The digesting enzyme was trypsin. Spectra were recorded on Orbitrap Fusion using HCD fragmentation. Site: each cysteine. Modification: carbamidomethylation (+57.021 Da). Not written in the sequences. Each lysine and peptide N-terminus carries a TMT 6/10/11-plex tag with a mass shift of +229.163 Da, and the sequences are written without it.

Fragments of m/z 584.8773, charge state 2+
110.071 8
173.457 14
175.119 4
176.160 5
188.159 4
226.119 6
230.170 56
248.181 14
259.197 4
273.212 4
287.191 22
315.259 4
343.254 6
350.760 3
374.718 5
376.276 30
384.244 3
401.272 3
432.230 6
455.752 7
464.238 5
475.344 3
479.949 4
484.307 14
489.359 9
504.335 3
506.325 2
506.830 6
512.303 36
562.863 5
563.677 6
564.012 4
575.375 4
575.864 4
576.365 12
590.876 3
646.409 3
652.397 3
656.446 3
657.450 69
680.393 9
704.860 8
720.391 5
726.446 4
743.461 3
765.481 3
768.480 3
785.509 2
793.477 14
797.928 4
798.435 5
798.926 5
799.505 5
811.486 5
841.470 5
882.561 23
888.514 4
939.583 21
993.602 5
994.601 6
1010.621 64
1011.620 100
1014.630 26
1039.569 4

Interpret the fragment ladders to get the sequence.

In neutral form, the 2+ precursor at m/z 584.8773 has a mass of 1167.740 Da.

y series, C-terminal end first, starting from the mass of water plus a proton (19.018):
y1 376.276: +357.258 = K(+229.16)
y2 489.359: +113.083 = L/I
y4 657.450: +168.091 = perhaps A + P (order unknown)
y5 785.509: +128.059 = Q
y6 882.561: +97.052 = P
What remains between the final y ion and the whole peptide (MH+)? 286.19 = G with the terminal +229.16

Take a proton (1.007) as the start and read the b series from the N-terminus:
b1 287.191: +286.184 = G with the terminal +229.16
b2 384.244: +97.053 = P
b3 512.303: +128.059 = Q
b5 680.393: +168.090 = perhaps A + P (order unknown)
b6 793.477: +113.084 = L/I
Between the last b ion and the whole peptide (MH+ - H2O): 357.26 = K(+229.16)

Sequence with mass gaps: GPQ<168.090>LK. L = Leu or Ile.

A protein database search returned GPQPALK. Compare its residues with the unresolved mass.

- PA: calculated 168.090, observed 168.090
The peptide's calculated mass is 1167.738 Da.

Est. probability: 0.98
Ions assigned: 230.17 -> intact tag; 259.20 -> a1; 287.19 -> b1; 376.28 -> y1; 384.24 -> b2; 484.31 -> a3; 489.36 -> y2; 512.30 -> b3; 576.37 -> precursor-NH3^2+; 652.40 -> a5; 657.45 -> y4; 680.39 -> b5; 765.48 -> a6; 768.48 -> y5-NH3; 785.51 -> y5; 793.48 -> b6; 882.56 -> y6